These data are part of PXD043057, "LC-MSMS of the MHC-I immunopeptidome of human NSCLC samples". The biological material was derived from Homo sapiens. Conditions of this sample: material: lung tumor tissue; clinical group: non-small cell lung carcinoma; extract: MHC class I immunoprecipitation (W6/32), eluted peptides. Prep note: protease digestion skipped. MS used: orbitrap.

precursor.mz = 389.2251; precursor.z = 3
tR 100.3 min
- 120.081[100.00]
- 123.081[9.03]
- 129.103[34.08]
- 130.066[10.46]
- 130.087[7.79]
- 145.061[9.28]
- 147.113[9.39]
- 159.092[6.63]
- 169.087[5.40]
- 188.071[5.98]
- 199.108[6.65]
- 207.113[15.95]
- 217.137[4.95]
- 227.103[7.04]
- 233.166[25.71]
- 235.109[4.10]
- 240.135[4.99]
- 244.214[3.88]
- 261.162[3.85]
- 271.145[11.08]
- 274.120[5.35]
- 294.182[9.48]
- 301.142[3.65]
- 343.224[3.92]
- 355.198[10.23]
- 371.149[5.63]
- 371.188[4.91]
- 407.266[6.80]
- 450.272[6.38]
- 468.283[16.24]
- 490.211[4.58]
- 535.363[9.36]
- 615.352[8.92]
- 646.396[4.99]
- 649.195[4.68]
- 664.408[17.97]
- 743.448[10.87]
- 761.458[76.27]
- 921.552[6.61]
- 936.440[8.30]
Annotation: {"y1": 147.11, "y2": 294.18, "y3": 407.27, "y4": 535.36, "y5": 664.41, "y6": 761.46, "b2": 145.06, "y1-H2O": 129.10, "y1-NH3": 130.09, "y5-H2O": 646.40, "y6-H2O": 743.45, "b3-H2O": 274.12, "internal PE-CO": 199.11, "internal SF-CO": 207.11, "internal PE": 227.10, "internal FL-CO": 233.17, "internal SF": 235.11, "internal FL": 261.16, "internal PEK": 355.20, "internal LPEK": 468.28, "internal PEKLF": 615.35, "imm. F": 120.08}
Call: GSFLPEKLFK (prob. 0.99)
Formula: C57H88N12O14 | Calculated mass: 1164.6543 Da | Precursor error: -0.7 ppm | Matched intensity: 78% | Backbone bonds with an ion: 7 of 9 | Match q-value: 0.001 | Protein: Microtubule-actin cross-linking factor 1, isoforms 1/2/3/4/5 (MACF1, Q9UPN3) | Residues: 3273-3282